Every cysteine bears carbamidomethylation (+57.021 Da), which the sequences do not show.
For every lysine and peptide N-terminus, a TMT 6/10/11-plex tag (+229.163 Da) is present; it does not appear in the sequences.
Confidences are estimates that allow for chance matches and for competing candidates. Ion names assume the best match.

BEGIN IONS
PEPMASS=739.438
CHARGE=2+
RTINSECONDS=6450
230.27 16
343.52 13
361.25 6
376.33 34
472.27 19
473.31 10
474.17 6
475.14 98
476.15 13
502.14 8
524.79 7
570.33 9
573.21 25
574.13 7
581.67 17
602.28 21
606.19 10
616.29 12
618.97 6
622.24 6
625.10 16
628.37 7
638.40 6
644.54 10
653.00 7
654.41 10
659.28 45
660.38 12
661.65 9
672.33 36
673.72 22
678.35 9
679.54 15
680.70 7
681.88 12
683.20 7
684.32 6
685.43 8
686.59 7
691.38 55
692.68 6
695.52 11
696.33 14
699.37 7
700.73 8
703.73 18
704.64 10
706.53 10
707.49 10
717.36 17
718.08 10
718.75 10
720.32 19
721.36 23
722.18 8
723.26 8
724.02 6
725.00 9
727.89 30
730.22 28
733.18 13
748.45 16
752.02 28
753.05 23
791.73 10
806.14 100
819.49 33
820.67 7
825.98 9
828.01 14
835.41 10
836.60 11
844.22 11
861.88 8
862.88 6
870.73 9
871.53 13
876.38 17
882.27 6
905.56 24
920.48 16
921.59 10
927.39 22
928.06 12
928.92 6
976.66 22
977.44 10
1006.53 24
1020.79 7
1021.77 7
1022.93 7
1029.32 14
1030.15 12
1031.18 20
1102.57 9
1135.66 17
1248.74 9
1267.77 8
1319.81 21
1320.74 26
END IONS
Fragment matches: 376.33 y1 | 472.27 b2 | 573.21 b3 | 574.13 b3 iso1 | 602.28 y3 | 654.41 b4-H2O | 659.28 y4 | 660.38 y4 iso1 | 672.33 b4 | 806.14 y5 | 819.49 b5 | 820.67 b5 iso1 | 876.38 b6 | 905.56 y6 | 1006.53 y7 | 1102.57 b8 | 1135.66 y8
Call: LQ[Deamidated]TVFGPEK
Match confidence: 0.99
Formula: C63[13C]8H114N12[15N]2O19
Calculated mass: 1476.8594 Da
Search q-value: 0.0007
Source protein: Dolichol-phosphate mannosyltransferase subunit 1 (PAPYR_4204, A0ABQ8UKS7)
Location: 55-63
Precursor neutral mass: 1476.861 Da
Stretches of unproven order: P7-E8

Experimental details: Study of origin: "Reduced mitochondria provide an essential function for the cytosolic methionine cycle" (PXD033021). Sample from Paratrimastix pyriformis. Recorded for this sample: material: cells; tmt channels: differential centrifugation subcellular fractions (LOPIT). Digestion was done with trypsin. Measured on Orbitrap Fusion (CID). Fragment masses are of low resolution, good to about 0.5 m/z.